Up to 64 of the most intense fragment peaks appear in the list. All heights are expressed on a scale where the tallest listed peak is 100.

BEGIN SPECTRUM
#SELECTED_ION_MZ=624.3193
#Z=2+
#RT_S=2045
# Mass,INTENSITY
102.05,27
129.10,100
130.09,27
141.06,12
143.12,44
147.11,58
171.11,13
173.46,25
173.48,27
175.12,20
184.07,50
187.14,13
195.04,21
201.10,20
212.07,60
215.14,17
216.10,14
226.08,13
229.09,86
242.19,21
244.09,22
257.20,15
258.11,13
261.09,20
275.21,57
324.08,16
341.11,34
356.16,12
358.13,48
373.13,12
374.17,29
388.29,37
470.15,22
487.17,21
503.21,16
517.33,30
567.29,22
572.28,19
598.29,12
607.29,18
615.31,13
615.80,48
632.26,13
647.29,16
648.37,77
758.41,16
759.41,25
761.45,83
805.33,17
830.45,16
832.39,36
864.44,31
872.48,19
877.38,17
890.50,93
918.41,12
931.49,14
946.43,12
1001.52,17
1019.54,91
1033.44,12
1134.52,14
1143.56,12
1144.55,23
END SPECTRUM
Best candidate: NNEELMEIKK
Est. probability: 99%
Competing matches: nothing close
PTMs: none
Theoretical neutral mass: 1246.6227 Da
Error: +1.0 ppm
Share of listed intensity explained: 68%
Cleavages seen: 9 of 9
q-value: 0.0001
Species: Labeo rohita
Measured neutral mass: 1246.624 Da
Peak labels: 147.11 y1 +K, 275.21 y2 +K, 388.29 y3 +I, 517.33 y4 +E, 648.37 y5 +M, 761.45 y6 +L, 890.50 y7 +E, 1019.54 y8 +E, 567.29 y9^2+ +N, 229.09 b2 +NN, 358.13 b3 +E, 487.17 b4 +E, 129.10 y1-18, 130.09 y1-17, 257.20 y2-18, 872.48 y7-18, 1001.52 y8-18, 212.07 b2-17, 341.11 b3-17, 470.15 b4-17, 201.10 a2, 615.31 parent-18^2+, 615.80 parent-17^2+, 216.10 internal-NE-28, 226.08 internal-NE-18, 242.19 internal-IK, 244.09 internal-NE, 261.09 internal-ME, 356.16 internal-ELM-18, 373.13 internal-NEE, 374.17 internal-ELM, 503.21 internal-EELM, 102.05 imm. E

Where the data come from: Sample source (organism): Labeo rohita. Experimental condition: material: intestine tissue; treatment: vehicle (PBS injection); time: 48 hours post infection. Cleaved with trypsin. These are HCD spectra acquired on Orbitrap Fusion.